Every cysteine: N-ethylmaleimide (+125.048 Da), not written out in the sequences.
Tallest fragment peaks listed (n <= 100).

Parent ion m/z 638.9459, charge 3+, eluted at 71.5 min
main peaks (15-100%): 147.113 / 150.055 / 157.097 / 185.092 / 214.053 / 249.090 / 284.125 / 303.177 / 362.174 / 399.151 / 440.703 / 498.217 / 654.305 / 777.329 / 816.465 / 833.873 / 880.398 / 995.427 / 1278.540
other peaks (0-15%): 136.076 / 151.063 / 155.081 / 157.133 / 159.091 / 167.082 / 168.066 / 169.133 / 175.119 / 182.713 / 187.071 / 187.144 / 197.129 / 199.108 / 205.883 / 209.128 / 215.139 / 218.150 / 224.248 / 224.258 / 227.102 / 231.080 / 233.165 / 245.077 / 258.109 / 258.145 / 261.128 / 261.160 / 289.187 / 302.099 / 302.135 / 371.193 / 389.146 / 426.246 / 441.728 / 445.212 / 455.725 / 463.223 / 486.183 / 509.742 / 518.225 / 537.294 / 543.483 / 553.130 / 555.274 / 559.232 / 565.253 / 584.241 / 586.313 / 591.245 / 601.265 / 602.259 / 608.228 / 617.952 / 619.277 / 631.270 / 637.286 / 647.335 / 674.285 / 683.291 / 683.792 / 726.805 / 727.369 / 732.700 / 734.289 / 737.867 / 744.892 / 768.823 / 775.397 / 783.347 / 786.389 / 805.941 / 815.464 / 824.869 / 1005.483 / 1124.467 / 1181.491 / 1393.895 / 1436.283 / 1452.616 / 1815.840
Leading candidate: TM(ox)LTSSPGEDPECHAAK
Estimated probability: 99%
Modified residues: oxidation on M2 | Formula: C78H123N21O31S2 | Precursor error: +1.2 ppm | Explained intensity: 62% | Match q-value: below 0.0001 | Organism: Drosophila melanogaster | Precursor neutral mass: 1913.816 Da
Assigned peaks: 147.113 is y1; 218.150 is y2; 289.187 is y3; 426.246 is y4; 654.305 is y5; 783.347 is y6; 880.398 is y7; 440.703 is y7++; 995.427 is y8; 498.217 is y8++; 1124.467 is y9; 1181.491 is y10; 591.245 is y10++; 1278.540 is y11; 683.291 is y12++; 1452.616 is y13; 726.805 is y13++; 777.329 is y14++; 833.873 is y15++; 249.090 is b2; 362.174 is b3; 463.223 is b4; 637.286 is b6; 674.285 is y12-H2O++; 768.823 is y14-NH3++; 824.869 is y15-H2O++; 185.092 is b2-CH4SO; 231.080 is b2-H2O; 445.212 is b4-H2O; 619.277 is b6-H2O; 155.081 is int. PG; 187.071 is int. GE; 187.144 is int. LT-CO; 197.129 is int. LT-H2O; 199.108 is int. PE-CO; 215.139 is int. LT; 227.102 is int. PE; 245.077 is int. ED; 261.128 is int. M(ox)L; 284.125 is int. PGE; 302.099 is int. GED; 399.151 is int. PGED; 734.289 is int. PECHAA; 683.792 is y12++ isotope

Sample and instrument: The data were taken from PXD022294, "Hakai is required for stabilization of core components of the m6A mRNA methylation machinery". The sample derives from Drosophila melanogaster. Proteins were digested with trypsin. Instrument: Q Exactive Plus, HCD.